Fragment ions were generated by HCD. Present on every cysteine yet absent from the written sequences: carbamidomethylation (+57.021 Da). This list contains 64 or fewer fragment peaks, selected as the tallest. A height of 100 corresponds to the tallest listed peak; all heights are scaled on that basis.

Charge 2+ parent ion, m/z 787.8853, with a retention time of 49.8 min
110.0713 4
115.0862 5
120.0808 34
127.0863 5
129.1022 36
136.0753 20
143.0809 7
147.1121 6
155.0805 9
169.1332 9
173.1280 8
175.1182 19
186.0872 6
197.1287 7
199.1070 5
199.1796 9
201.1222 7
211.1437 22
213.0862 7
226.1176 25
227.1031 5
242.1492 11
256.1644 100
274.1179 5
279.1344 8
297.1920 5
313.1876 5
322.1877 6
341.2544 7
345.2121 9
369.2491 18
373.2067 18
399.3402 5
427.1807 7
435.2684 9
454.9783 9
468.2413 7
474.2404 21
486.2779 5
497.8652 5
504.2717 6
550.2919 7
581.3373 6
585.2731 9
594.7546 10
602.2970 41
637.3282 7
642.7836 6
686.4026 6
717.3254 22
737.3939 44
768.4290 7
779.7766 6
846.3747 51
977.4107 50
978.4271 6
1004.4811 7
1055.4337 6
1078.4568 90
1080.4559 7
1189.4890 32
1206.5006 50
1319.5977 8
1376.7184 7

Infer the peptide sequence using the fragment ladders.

The neutral mass is 1573.756 Da for the 2+ precursor at m/z 787.8853.

We read the y series from the C-terminus, starting from water plus a proton (19.018):
y1 175.1182: +156.1004 = R
y ion 474.2404: +299.1222 = a gap, left open
y ion 602.2970: +128.0566 = Q
y ion 717.3254: +115.0284 = D
y ion 846.3747: +129.0493 = E
y ion 977.4107: +131.0360 = M
y ion 1078.4568: +101.0461 = T
y ion 1319.5977: +241.1409 = a gap that could be L/I + Q
Subtracting the last y ion from MH+: 255.17 = a gap that could be R + V

The b ions, taken from the N-terminus, build up from a proton (1.007):
b2 143.0809: +142.0736 = a mass that would fit A + A
b3 256.1644: +113.0835 = L/I
b4 369.2491: +113.0847 = L/I

Between the cleavages of b 369.2491 and y 1078.4568, by the precursor mass: 128.06 = Q

Result: [142.0736]LLQTMEDQ[299.1222]R, incomplete where a mass is shown. Any L could be I.

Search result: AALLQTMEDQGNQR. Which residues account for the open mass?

Gap 142.0736 -> AA (142.074)
Gap 299.1222 -> GNQ (299.123)
Whole peptide: calculated 1573.752 Da, measured 1573.756.

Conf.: 99%
Explained peaks: a2 at 115.0862, b2 at 143.0809, y1 at 175.1182, internal-QG at 186.0872, internal-LQ at 242.1492, b3 at 256.1644, a4 at 341.2544, b4 at 369.2491, y4 at 474.2404, y5-NH3 at 585.2731, y10-H2O 2+ at 594.7546, y5 at 602.2970, y6 at 717.3254, y7 at 846.3747, y8 at 977.4107, y9 at 1078.4568, y10-NH3 at 1189.4890, y11 at 1319.5977